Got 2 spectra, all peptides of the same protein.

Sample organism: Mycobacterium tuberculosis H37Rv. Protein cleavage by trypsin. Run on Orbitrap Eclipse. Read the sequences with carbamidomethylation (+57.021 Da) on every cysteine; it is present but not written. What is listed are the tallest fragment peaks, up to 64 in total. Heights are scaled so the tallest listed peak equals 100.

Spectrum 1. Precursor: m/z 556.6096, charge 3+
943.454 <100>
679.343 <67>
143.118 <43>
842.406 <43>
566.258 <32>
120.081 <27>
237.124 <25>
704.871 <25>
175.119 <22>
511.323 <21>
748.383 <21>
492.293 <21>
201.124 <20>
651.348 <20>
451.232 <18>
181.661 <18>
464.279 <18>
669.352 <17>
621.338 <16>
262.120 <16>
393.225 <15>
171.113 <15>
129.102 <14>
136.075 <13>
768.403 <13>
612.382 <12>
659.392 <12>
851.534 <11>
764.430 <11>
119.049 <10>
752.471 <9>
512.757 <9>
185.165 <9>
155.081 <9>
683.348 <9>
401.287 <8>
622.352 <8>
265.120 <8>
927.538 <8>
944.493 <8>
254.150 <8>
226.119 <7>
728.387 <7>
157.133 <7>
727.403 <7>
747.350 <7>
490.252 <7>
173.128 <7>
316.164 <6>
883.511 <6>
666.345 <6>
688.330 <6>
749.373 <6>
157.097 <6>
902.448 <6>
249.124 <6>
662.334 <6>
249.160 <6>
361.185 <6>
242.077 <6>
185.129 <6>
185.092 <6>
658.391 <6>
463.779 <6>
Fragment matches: y1+ +R (175.119), y3+ +FA (393.225), y4+ +V (492.293), y5+ +E (621.338), y6+ +F (768.403), y11++ (669.352), y12++ +A (704.871), y13++ +S (748.383), b14++ (747.350), b3-H2O+ (242.077), immonium F (120.081)
Match: DGSANRPTTFEVFAR (99%)
Further peaks fit a co-eluting peptide: AVTYIDFER/2 at m/z 557.28, with b2+ (171.113), y3+ (451.232), y4+ (566.258), y5+ (679.343), y6+ (842.406), y7+ (943.454)

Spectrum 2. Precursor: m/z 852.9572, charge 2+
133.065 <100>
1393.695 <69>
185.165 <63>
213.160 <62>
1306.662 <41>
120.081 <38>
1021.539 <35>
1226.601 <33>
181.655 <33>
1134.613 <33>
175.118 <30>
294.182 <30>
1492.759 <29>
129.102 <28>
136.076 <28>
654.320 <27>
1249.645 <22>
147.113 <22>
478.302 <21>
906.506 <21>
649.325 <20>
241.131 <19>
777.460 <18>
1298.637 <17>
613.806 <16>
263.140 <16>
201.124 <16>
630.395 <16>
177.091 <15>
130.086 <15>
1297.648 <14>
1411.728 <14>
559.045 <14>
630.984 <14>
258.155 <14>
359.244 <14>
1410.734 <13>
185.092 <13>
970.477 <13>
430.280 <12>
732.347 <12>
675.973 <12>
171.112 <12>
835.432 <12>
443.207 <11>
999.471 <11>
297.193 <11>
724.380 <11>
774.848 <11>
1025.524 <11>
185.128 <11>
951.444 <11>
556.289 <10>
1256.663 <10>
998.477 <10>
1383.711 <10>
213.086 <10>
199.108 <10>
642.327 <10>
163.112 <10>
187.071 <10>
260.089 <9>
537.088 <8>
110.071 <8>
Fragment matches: y1+ +R (175.118), y3+ +AL (359.244), y4+ +A (430.280), y6+ +SI (630.395), y7+ +F (777.460), y8+ +E (906.506), y9+ +D (1021.539), y10+ +L (1134.613), y11+ +D (1249.645), y12+ +G (1306.662), y13+ +S (1393.695), y14+ +V (1492.759), b2+ +IV (213.160), a2+ (185.165), internal-SGD (260.089), immonium F (120.081)
Match: IVVSGDLDEFSIAALR (90%)

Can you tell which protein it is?
Nicotinate phosphoribosyltransferase pncB1 (pncB1, P9WJI9).

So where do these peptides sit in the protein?
DGSANRPTTFEVFAR (38-52), IVVSGDLDEFSIAALR (299-314).

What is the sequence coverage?
That is 31 of 448 residues, so 7%.